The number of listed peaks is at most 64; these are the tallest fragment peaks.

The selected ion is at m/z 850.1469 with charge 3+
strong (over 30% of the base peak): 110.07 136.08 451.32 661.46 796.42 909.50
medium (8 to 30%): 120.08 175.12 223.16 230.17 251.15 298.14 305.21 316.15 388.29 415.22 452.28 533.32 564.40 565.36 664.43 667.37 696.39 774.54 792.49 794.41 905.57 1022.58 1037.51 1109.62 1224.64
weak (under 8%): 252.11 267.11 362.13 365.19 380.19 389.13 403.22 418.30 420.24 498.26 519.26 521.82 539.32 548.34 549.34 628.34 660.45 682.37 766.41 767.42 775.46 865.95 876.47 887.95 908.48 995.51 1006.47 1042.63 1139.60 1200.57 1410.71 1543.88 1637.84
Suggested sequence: [TMTpro]-FSQELLSN[Deamidated]GELNHLPLK[TMTpro]
Est. probability: 98%
Elemental formula: C103[13C]14H188N24[15N]4O34 | Calculated monoisotopic mass: 2547.4194 Da | Precursor mass error: -0.2 ppm | Intensity explained: 60% | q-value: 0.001 | Source protein: Nucleolar transcription factor 1 (UBTF, P17480) | Organism: Homo sapiens | Precursor neutral mass: 2547.419 Da | Order not fixed by the main ion series: G9-E10, L11-N12
Marked peaks: {"y3": 661.46, "immonium H": 110.07, "y1": 451.32, "b5": 909.50, "b4": 796.42, "b6": 1022.58, "internal LSN[Deamidated]": 316.15, "tag ion": 305.21, "internal LSN[Deamidated]-H2O": 298.14, "immonium F": 120.08, "y4": 774.54, "b1": 452.28, "b7": 1109.62, "y2": 564.40, "internal HL-CO": 223.16, "internal HL": 251.15, "b8": 1224.64, "b3": 667.37, "b12": 1637.84, "b10": 1410.71, "internal NH": 252.11, "b2": 539.32, "internal SN[Deamidated]GE": 389.13, "internal LNH": 365.19, "b13²⁺": 887.95}

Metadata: Organism(s): Homo sapiens. Protein digestion was performed with trypsin. Instrument = Orbitrap Exploris 480; fragmentation = HCD.